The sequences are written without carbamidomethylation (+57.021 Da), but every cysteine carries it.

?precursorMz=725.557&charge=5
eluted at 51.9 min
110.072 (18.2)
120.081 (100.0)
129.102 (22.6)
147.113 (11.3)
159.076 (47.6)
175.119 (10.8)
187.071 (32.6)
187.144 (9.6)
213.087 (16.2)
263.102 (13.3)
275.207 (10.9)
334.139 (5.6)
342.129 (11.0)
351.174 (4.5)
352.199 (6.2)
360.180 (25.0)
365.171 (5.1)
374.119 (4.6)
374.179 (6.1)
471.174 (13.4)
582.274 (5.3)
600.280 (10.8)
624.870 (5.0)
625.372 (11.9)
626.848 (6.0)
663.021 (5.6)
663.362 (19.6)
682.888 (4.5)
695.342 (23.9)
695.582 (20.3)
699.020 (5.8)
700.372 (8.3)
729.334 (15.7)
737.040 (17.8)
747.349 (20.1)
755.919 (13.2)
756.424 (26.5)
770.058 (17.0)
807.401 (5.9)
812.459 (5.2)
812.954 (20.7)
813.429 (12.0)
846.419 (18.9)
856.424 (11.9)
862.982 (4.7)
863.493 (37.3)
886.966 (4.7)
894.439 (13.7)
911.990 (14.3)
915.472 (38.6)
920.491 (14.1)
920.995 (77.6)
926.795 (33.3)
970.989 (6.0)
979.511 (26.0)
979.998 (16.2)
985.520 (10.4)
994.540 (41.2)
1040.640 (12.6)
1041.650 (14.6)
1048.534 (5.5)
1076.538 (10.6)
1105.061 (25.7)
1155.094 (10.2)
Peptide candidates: {"TIHM[Oxidation]TFVPDEEVGGHQGMELFVQRPEFHALR": "99%"}
Calculated monoisotopic mass: 3622.7449 Da
Organism: Homo sapiens
Order not fixed by the main ion series: T1-H3, M4-T5, D9-E11, M18-L20, V22-L30
Labelled peaks:
imm F 120.081
y15(2+) 915.472
y24(3+) 926.795
y16(2+) 979.511
y19(2+) 1105.061
b6 747.349
b7 846.419
imm H 110.072
y19(3+) 737.040
y20(3+) 770.058
b6-18 729.334
y23(3+) 894.439
PDEE internal 471.174
PDE internal 342.129
y1 175.119
b5 600.280
y18(2+) 1076.538
a2 187.144
y11(2+) 700.372
b3 352.199
b6(2+) 374.179
y10(2+) 626.848
y16-17(2+) 970.989
y17(3+) 699.020
b5-18 582.274
b6-18(2+) 365.171
y14(2+) 886.966
DEE internal 374.119
VGGH internal 351.174

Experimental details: Organism(s): Homo sapiens. Biopsies homogenised in RIPA with inhibitors; pools of five per outcome separated by SDS-PAGE, lanes cut into horizontal slices, in-gel reduction, alkylation and trypsin digestion; nano-UHPLC-MS/MS on Q Exactive HF, label-free. Conditions of this sample: run type: fraction series; material: kidney cortex biopsy, pooled; fraction: gel slice 14. Digestion: trypsin. The instrument was Q Exactive HF.